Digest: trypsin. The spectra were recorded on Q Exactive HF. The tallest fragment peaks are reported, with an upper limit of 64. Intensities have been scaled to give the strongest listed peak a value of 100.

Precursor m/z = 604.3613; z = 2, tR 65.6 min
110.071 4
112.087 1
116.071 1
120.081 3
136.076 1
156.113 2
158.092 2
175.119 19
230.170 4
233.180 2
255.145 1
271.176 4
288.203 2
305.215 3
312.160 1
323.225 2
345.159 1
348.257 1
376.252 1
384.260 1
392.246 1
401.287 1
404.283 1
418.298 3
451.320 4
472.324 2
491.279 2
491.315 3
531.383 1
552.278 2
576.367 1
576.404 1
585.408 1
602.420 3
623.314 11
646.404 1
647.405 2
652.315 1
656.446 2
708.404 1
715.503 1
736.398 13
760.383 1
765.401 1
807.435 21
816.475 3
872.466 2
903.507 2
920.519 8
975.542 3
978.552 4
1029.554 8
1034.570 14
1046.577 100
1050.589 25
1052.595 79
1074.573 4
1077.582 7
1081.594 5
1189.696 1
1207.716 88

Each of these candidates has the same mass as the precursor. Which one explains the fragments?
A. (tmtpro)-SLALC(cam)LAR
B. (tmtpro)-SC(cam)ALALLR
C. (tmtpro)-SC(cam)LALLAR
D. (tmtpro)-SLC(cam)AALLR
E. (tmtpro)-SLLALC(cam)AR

Answer: B, (tmtpro)-SC(cam)ALALLR. Per candidate, the matched b and y ions number 4 for A, 13 for B, 7 for C, 9 for D and 3 for E.

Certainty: very strong
Ions assigned:
imm R-NH3	112.087
y1-NH3	158.092
y1	175.119
y2-NH3	271.176
y2	288.203
cleaved tag	305.215
y3-NH3	384.260
b1	392.246
y3	401.287
y4	472.324
b2	552.278
y5	585.408
b3	623.314
y6	656.446
a4	708.404
b4	736.398
b5	807.435
y7	816.475
b6	920.519
parent	1207.716